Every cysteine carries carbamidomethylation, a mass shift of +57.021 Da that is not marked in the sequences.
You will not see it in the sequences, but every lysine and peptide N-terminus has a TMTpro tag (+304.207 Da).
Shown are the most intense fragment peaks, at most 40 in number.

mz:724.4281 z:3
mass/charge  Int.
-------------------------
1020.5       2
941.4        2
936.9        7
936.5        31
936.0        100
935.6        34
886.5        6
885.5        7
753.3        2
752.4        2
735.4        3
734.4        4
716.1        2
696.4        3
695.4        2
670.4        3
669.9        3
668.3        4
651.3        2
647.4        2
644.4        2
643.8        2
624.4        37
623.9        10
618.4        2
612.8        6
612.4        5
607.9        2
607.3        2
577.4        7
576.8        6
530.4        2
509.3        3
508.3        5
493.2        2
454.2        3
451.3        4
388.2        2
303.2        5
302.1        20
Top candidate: AALPDLPGLADVKPW [low]
Neutral mass: 2170.262 Da
Explained peaks: 302.1 -> y2, 734.4 -> y3, 643.8 -> y9 2+, 885.5 -> b6, 576.8 -> b9 2+, 612.4 -> b10 2+, 669.9 -> b11 2+, 936.0 -> b13 2+

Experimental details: Source organism: Streptomyces formicae. Sample conditions: material: whole-cell biomass; medium: SFM agar; time: 5 days growth. Protease for the digest: trypsin. The instrument in this experiment was Orbitrap Eclipse; ions were fragmented by CID. Expect fragment mass errors of up to 0.5 m/z.